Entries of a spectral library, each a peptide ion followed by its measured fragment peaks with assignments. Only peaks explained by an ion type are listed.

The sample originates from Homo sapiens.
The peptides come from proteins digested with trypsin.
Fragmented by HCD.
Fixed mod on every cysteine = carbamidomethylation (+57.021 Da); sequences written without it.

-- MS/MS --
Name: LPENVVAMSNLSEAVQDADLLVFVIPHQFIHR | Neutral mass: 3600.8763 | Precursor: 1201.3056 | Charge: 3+
# mass/charge, RelativeIntensity, Ion
110.072, 6, Imm-H
175.120, 10, y1
199.109, 5, int(PE-CO)
227.104, 15, int(PE)
235.120, 10, int(PH)
244.094, 5, int(EN)
247.146, 5, int(VF)
341.147, 30, int(PEN)
430.161, 9, int(QDAD)
440.217, 23, int(PENV)
454.233, 5, b4
467.757, 4, y7²⁺
525.306, 16, a5
536.275, 7, b5-NH3
539.284, 8, int(PENVV)
553.302, 14, b5
572.329, 7, y4
610.319, 6, int(PENVVA)
635.346, 6, b6-NH3
652.370, 12, b6
700.394, 8, y5
723.412, 10, b7
760.392, 5, int(PHQFIH)
854.446, 11, b8
934.505, 100, y7
1047.590, 26, y8
1055.517, 6, b10
1146.661, 17, y9
1168.614, 5, b11
1293.726, 29, y10
1392.799, 13, y11
1505.865, 5, y12
Match probability: 0.99